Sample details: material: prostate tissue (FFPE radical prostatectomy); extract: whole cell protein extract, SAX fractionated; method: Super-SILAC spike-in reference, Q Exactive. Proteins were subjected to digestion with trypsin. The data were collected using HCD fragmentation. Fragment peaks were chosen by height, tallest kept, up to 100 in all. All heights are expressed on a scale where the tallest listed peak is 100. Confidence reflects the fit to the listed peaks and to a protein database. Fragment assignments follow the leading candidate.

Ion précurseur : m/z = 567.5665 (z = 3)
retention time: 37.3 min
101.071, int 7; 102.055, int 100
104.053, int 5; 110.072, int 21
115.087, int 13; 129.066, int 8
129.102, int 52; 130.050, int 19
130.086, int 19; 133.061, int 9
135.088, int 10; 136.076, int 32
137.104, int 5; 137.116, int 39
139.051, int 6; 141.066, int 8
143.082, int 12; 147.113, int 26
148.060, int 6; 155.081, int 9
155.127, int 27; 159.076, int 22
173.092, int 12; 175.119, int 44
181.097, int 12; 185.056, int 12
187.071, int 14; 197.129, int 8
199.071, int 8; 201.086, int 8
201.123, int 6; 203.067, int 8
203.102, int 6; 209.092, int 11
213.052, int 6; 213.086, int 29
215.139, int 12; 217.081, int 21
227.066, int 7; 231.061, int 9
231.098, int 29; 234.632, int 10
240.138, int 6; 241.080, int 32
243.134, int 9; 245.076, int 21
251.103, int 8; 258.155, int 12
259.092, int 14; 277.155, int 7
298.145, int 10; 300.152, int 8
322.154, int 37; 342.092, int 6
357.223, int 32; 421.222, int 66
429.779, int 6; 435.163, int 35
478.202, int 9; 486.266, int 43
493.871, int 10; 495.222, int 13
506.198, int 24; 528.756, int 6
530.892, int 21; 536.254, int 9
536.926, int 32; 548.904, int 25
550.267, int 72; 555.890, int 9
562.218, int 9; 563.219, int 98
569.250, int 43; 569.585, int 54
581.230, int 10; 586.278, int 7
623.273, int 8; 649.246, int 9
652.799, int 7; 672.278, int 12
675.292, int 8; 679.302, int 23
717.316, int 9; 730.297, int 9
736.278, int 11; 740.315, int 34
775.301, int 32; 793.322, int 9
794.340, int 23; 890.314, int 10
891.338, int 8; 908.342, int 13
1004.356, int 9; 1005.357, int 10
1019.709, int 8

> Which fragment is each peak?
175.119: y1, 322.154: y2, 421.222: y3, 550.267: y4, 679.302: y5, 259.092: b2, 581.230: b6, 908.342: b9, 258.155: y2-CH4SO, 357.223: y3-CH4SO, 486.266: y4-CH4SO, 241.080: b2-H2O, 435.163: b4-H2O, 506.198: b5-H2O, 563.219: b6-H2O, 775.301: b8-H2O, 1005.357: b10-NH3, 102.055: a1, 231.098: a2, 104.053: immonium M, 110.072: immonium H

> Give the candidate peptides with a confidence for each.
EEGHAGPDDNEEVM(+15.99)R
Probability: 99%

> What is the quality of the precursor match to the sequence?
Calculated m/z: 567.5654; error: +1.9 ppm.

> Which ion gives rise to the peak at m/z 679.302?
The identity of the m/z 679.302 peak is y5: the last 5 residues (EEVMR), charge 1+.

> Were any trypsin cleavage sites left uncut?
None.

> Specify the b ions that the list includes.
b2, b6 and b9.